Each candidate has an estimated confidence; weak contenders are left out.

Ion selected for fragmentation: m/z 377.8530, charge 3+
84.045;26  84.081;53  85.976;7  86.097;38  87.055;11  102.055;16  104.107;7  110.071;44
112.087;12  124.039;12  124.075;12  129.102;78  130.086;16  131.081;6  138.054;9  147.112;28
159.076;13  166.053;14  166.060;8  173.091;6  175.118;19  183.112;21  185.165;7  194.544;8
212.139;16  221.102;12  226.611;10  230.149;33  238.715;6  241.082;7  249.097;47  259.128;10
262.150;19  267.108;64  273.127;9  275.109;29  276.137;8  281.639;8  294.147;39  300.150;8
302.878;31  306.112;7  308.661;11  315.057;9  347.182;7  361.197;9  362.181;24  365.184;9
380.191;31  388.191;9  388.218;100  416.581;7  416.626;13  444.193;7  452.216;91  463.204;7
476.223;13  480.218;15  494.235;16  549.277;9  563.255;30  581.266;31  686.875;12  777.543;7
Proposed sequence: EHINSVSAM[Oxidation]K
Confidence: confident, 99%
PTMs: oxidation on M9
Chemical formula: C46H78N14O17S
Monoisotopic mass: 1130.5390 Da
Matched intensity: 68%
Backbone bonds with an ion: 8 of 9
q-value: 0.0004
Protein's organism: Mus musculus
Measured neutral mass: 1130.537 Da
Order not shown by the fragments: E1-H2
Annotated peaks:
| m/z | ion |
|---|---|
| 84.045 | imm E-H2O |
| 84.081 | imm K-NH3 |
| 86.097 | imm L/I |
| 87.055 | imm N |
| 102.055 | a1 |
| 110.071 | imm H |
| 129.102 | y1-H2O |
| 130.086 | y1-NH3 |
| 131.081 | int(SA-CO) |
| 147.112 | y1 |
| 159.076 | int(SA) |
| 226.611 | y4++ |
| 230.149 | y2-CH4SO |
| 249.097 | b2-H2O |
| 267.108 | b2 |
| 276.137 | y2-H2O |
| 294.147 | y2 |
| 306.112 | int(SAM[Oxidation]) |
| 362.181 | b3-H2O |
| 365.184 | y3 |
| 380.191 | b3 |
| 388.218 | y4-CH4SO |
| 452.216 | y4 |
| 476.223 | b4-H2O |
| 494.235 | b4 |
| 563.255 | b5-H2O |
| 581.266 | b5 |

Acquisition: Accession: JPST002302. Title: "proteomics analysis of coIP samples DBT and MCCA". The sample is from Mus musculus. Cleaved with trypsin. Tandem mass spectra were obtained on Q Exactive by means of HCD fragmentation.